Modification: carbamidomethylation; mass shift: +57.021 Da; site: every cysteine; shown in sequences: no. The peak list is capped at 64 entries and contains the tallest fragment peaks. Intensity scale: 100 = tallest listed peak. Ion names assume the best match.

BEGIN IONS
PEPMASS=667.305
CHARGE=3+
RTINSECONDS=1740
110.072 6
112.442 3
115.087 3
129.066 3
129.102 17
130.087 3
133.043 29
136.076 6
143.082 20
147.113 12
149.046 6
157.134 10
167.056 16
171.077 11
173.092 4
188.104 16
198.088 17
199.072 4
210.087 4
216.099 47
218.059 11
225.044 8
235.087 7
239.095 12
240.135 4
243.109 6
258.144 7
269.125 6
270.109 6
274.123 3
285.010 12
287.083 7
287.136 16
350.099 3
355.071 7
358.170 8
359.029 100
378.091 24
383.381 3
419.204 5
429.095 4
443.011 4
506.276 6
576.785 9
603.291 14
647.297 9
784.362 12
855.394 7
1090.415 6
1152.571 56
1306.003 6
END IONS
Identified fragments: 147.11 y1+; 647.30 y5+; 784.36 y6+; 855.39 y7+; 1152.57 y10+; 576.79 y10++; 216.10 b2+; 287.14 b3+; 358.17 b4+; 129.10 y1-H2O+; 130.09 y1-NH3+; 258.14 y2-H2O+; 419.20 y7-H2O++; 198.09 b2-H2O+; 199.07 b2-NH3+; 269.13 b3-H2O+; 270.11 b3-NH3+; 188.10 a2+; 378.09 internal CGC; 506.28 internal PLSAH; 110.07 immonium H; 133.04 immonium C(cam)
Interpretation: NTAAICGCPLSAHNQEEK
ID confidence: 90%
Other candidates: none found
Modified residues: only the fixed ones | Molecular formula: C80H130N26O30S2 | Monoisotopic mass: 1998.8888 Da | Intensity explained: 51% | From protein: Pyridine nucleotide-disulfide oxidoreductase (FUT82_17000, A0A0B7GSM5) | Residues: 544-561

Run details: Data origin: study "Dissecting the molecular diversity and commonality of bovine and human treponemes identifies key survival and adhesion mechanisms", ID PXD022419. Recorded for this sample: material: cell pellet. Protease used: trypsin. Source instrument: Q Exactive.